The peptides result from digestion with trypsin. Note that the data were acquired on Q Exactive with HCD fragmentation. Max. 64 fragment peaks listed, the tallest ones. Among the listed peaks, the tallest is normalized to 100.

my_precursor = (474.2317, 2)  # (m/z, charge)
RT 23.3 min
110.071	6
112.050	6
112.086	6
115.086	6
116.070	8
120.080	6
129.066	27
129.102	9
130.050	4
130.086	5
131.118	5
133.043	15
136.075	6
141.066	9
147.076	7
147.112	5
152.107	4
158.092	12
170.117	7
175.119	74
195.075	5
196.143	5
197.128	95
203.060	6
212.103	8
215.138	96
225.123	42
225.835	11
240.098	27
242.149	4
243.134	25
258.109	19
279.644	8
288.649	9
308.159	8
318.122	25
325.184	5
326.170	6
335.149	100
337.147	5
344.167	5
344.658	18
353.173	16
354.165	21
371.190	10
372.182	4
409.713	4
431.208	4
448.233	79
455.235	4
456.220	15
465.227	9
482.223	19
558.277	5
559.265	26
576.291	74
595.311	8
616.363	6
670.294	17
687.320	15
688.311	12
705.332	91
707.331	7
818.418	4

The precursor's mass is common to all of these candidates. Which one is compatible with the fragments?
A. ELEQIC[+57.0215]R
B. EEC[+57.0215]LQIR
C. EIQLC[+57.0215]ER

ELEQIC[+57.0215]R, choice A. Ion types: b and y; matched: 10 for A, 3 for B and 7 for C.

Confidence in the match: 0.99
Explained peaks:
175.119 y1
335.149 y2
448.233 y3
576.291 y4
288.649 y4++
705.332 y5
353.173 y5++
818.418 y6
409.713 y6++
243.134 b2
158.092 y1-NH3
318.122 y2-NH3
431.208 y3-NH3
558.277 y4-H2O
559.265 y4-NH3
687.320 y5-H2O
688.311 y5-NH3
344.167 y5-H2O++
344.658 y5-NH3++
225.123 b2-H2O
354.165 b3-H2O
482.223 b4-H2O
595.311 b5-H2O
215.138 a2
465.227 p-H2O++
240.098 internal EQ-H2O
242.149 internal QI
258.109 internal EQ
371.190 internal LEQ
112.086 immonium R-NH3
133.043 immonium C(cam)